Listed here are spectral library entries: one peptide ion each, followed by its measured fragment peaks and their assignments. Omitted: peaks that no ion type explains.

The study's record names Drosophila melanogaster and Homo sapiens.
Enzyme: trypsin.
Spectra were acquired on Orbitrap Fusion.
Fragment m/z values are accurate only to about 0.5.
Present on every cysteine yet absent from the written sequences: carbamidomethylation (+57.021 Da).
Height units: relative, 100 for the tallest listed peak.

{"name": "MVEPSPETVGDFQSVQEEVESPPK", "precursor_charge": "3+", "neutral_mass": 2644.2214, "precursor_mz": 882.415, "peaks": [[120.10, 53, "immonium F"], [147.04, 14, "y1"], [203.10, 40, "a2"], [231.04, 38, "b2"], [244.08, 25, "y2"], [341.16, 100, "y3"], [360.03, 22, "b3"], [411.10, 13, "y4-NH3"], [428.16, 46, "y4"], [429.19, 15, "y4 13C"], [557.05, 17, "y5"], [785.27, 22, "y7"], [786.25, 13, "y7 13C"], [914.30, 24, "y8"], [970.26, 16, "b9"], [1042.45, 40, "y9"], [1043.33, 24, "y9 13C"], [1141.47, 14, "y10"], [1142.34, 20, "b11"], [1143.28, 11, "b11 13C"]]}
Certainty: confident

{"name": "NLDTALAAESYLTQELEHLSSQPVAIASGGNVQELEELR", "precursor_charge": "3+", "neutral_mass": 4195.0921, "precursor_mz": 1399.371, "peaks": [[200.08, 75, "a2"], [228.06, 77, "b2"], [288.08, 51, "y2"], [326.01, 24, "b3-NH3"], [330.02, 22, "y5^2"], [343.15, 67, "b3"], [417.11, 35, "y3"], [444.10, 67, "b4"], [445.14, 24, "b4 13C"], [515.13, 100, "b5"], [546.19, 27, "y4"], [600.26, 24, "a6"], [611.17, 55, "b6-NH3"], [628.12, 48, "b6"], [659.18, 24, "y5"], [682.22, 89, "b7-NH3 or b13^2"], [699.19, 64, "b7"], [700.14, 31, "b7 13C"], [770.21, 67, "b8"], [788.25, 54, "y6"], [891.51, 94, "y17^2"], [899.22, 23, "b9"], [916.29, 35, "y7"], [986.22, 29, "b10"], [1129.48, 23, "y9"], [1243.46, 44, "y11"], [1401.55, 21, "y13"], [1785.10, 21, "y33^2"]]}
Certainty: confident